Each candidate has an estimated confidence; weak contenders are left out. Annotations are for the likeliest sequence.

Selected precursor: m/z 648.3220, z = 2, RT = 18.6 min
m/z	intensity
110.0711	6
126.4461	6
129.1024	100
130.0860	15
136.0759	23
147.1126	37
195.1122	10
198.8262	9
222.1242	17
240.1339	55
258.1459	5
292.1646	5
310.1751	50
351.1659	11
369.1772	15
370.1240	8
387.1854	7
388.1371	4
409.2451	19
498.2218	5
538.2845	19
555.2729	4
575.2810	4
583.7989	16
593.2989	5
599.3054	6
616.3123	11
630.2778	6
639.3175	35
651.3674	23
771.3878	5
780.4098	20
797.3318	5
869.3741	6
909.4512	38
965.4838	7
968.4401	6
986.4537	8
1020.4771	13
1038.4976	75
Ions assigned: 147.1126 y1 +K | 310.1751 y2 +Y | 409.2451 y3 +V | 538.2845 y4 +E | 651.3674 y5 +L | 780.4098 y6 +E | 909.4512 y7 +E | 1038.4976 y8 +E | 583.7989 y9++ +K | 258.1459 b2 +EK | 387.1854 b3 +E | 986.4537 b8 | 129.1024 y1-H2O | 130.0860 y1-NH3 | 292.1646 y2-H2O | 1020.4771 y8-H2O | 575.2810 y9-NH3++ | 240.1339 b2-H2O | 369.1772 b3-H2O | 498.2218 b4-H2O | 639.3175 p-H2O++ | 136.0759 imm. Y
Sequences that fit:
1. EKEEELEVYK, confident
Modifications: none | Precursor error: +0.1 ppm | Matched intensity: 82% | Bond coverage: 9 of 9 | Organism: Sordaria macrospora | Precursor neutral mass: 1294.629 Da

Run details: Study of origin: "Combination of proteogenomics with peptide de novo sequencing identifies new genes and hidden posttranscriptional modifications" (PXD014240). Taxonomy: Sordaria macrospora. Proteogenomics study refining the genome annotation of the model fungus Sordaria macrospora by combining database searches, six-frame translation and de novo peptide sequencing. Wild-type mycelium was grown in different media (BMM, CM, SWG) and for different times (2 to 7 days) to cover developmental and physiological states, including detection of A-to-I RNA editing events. Conditions of this sample: strain: R19027 (wild type); genotype: wild type; genome: PRJNA391581; material: mycelium; time: 7 days; medium: BMM liquid medium; method: trypsin digestion, pH 8. The peptides result from digestion with trypsin.